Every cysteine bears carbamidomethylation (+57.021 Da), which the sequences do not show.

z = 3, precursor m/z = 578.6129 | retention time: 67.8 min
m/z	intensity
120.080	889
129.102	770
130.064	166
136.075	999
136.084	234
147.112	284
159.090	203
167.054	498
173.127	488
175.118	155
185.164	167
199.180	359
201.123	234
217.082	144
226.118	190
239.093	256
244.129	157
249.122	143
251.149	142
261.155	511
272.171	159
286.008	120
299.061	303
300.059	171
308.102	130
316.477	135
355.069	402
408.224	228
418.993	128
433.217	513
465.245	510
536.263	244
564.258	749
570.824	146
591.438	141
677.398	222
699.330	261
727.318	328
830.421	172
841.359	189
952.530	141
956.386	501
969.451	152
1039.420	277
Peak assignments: 147.112 = y1 +K, 261.155 = y2 +N, 408.224 = y3 +F, 465.245 = y4 +G, 677.398 = y6 +VL, 433.217 = b3 +RFE, 564.258 = b4 +M, 727.318 = b5 +Y, 841.359 = b6 +N, 956.386 = b7 +D, 129.102 = y1-H2O, 244.129 = y2-NH3, 1039.420 = b8-H2O, 536.263 = a4, 699.330 = a5, 173.127 = int(TV-CO), 201.123 = int(TV), 217.082 = int(DT), 120.080 = imm. F, 136.075 = imm. Y
Best match: RFEMYNDTVLGFNK (prob. 99%)
Elemental formula: C78H116N20O23S | Monoisotopic mass: 1732.8243 Da | Precursor mass error: -4.3 ppm | Bond coverage: 10 of 13 | Stretches of unproven order: R1-E3, V9-L10

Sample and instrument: The sample analysed here came from Nitrospira moscoviensis. Experimental condition: run type: fraction series; strain: M-1; genome: NZ_CP011801.1; material: cells; medium: NOB mineral salts medium with nitrite; setting: membrane bioreactor, steady state; extract: soluble protein fraction, high pH reversed-phase fractionated; fraction: high pH fraction 7. The digest was prepared with trypsin. Data acquired on Q Exactive.